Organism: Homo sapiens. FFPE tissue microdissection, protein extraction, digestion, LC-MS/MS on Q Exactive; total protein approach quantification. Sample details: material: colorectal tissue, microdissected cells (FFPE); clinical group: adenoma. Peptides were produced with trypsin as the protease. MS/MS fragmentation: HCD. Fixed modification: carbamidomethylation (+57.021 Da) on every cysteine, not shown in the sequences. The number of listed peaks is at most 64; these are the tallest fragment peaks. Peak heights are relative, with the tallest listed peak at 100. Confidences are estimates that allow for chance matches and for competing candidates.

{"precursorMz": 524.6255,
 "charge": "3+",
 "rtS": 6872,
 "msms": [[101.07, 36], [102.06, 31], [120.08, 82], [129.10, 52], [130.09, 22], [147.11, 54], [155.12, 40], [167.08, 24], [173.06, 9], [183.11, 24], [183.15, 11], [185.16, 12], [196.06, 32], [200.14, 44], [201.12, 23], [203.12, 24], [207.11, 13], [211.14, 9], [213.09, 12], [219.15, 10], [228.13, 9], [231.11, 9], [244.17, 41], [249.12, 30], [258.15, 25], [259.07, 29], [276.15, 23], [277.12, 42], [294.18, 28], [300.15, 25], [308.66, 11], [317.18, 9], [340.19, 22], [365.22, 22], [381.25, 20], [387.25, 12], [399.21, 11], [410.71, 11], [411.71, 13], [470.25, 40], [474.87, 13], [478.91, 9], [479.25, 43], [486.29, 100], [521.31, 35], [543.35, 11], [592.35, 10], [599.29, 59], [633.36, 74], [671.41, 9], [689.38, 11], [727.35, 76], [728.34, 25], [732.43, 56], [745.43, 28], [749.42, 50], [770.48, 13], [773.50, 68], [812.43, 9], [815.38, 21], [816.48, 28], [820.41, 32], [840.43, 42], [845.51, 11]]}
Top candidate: NRQAEQLVFPLEK [0.99]
PTMs: none; Formula: C70H114N20O21; Precursor mass error: +5.0 ppm; Explained intensity: 48%; Bond coverage: 9 of 12; Taxon: Homo sapiens; Order taken from the database: N1-Q3, P10-L11
Fragment ions: y1 147.11; y2 276.15; y4 486.29; y5 633.36; y5(2+) 317.18; y6 732.43; y7 845.51; b3 399.21; b4 470.25; b5 599.29; b5(2+) 300.15; b6 727.35; b7 840.43; y1-18 129.10; y1-17 130.09; y2-18 258.15; b7-18(2+) 411.71; a7 812.43; internal-PLE 340.19; imm Q 101.07; imm E 102.06; imm F 120.08